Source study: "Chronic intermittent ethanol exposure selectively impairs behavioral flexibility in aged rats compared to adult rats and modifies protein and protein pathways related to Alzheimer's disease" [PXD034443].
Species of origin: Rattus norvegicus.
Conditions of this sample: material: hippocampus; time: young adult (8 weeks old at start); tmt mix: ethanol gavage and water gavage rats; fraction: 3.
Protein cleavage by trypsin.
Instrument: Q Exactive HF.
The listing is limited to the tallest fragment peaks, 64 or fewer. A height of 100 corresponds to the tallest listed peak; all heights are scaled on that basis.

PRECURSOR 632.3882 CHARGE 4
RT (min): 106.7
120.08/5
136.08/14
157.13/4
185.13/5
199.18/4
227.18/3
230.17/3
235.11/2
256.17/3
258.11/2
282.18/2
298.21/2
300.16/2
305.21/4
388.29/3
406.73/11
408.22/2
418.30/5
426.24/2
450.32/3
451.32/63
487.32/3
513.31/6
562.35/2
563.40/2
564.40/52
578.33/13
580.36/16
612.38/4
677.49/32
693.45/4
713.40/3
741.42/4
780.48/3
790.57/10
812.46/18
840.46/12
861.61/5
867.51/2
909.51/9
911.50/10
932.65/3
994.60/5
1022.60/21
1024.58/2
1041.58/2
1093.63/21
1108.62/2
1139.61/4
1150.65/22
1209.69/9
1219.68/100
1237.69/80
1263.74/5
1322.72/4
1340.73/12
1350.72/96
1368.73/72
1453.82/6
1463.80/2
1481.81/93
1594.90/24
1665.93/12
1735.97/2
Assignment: [TMTpro]-AHVEAPIAGSMILAAILLK[TMTpro], firm
Modifications: a TMTpro tag on the N-terminus and a TMTpro tag on K19
Formula: C104[13C]14H202N24[15N]4O29S
Calculated monoisotopic mass: 2525.5264 Da
Error: -1.1 ppm
Backbone bonds with an ion: 17 of 18
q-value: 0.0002
Measured neutral mass: 2525.524 Da
Ions assigned: y1 at 451.32, y2 at 564.40, y3 at 677.49, y4 at 790.57, y5 at 861.61, y6 at 932.65, b2 at 513.31, b3 at 612.38, b4 at 741.42, b5 at 812.46, b5^2 at 406.73, b6 at 909.51, b7 at 1022.60, b8 at 1093.63, b9 at 1150.65, b10 at 1237.69, b11 at 1368.73, b12 at 1481.81, b13 at 1594.90, b14 at 1665.93, b10-H2O at 1219.68, b11-H2O at 1350.72, b12-H2O at 1463.80, a7 at 994.60, a10 at 1209.69, a11 at 1340.73, a12 at 1453.82, IA-CO internal at 157.13, IA internal at 185.13, IL-CO internal at 199.18, IL internal at 227.18, LAA internal at 256.17, API internal at 282.18, ILA internal at 298.21, VEA internal at 300.16, PIAGS internal at 426.24, whole tag at 305.21